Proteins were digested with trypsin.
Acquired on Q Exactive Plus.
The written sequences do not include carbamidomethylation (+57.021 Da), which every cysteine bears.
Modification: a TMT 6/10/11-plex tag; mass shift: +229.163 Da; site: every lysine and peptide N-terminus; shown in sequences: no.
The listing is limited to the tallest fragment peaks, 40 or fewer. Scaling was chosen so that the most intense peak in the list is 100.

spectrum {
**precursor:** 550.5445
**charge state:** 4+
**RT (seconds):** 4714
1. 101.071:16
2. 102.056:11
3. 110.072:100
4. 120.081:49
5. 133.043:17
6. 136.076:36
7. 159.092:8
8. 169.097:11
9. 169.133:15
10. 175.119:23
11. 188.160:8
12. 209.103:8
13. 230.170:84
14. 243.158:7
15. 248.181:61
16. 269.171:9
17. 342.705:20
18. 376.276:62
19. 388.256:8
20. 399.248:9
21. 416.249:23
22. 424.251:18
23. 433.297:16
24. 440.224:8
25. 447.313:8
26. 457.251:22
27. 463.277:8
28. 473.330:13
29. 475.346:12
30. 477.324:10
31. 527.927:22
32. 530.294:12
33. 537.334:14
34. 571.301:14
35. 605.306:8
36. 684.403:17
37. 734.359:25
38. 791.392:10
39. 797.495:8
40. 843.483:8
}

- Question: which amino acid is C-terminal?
  Arginine, symbol R.

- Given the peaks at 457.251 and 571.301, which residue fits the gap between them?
  Gap: 114.050 | Match: asparagine (N) | Residue mass: 114.043

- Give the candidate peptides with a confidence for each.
  GHLFLQTDQPVYNPGQR, 0.99

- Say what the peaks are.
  [(175.12, "y1"), (457.25, "y4"), (571.30, "y5"), (734.36, "y6"), (424.25, "b2"), (537.33, "b3"), (269.17, "b3^2+"), (684.40, "b4"), (342.71, "b4^2+"), (797.50, "b5"), (399.25, "b5^2+"), (463.28, "b6^2+"), (440.22, "y4-NH3"), (101.07, "immonium Q"), (110.07, "immonium H"), (120.08, "immonium F"), (136.08, "immonium Y"), (230.17, "intact tag")]

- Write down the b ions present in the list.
  b2, b3, b4, b5 and b6.

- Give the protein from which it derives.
  C4a anaphylatoxin (LOC481722, A0A8P0PB17), residues 292 to 308 (shared; other genes: 1).

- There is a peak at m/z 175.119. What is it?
  m/z 175.119, ion y1, the last residue (R), charge 1+.

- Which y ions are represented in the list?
  y1, y4, y5 and y6.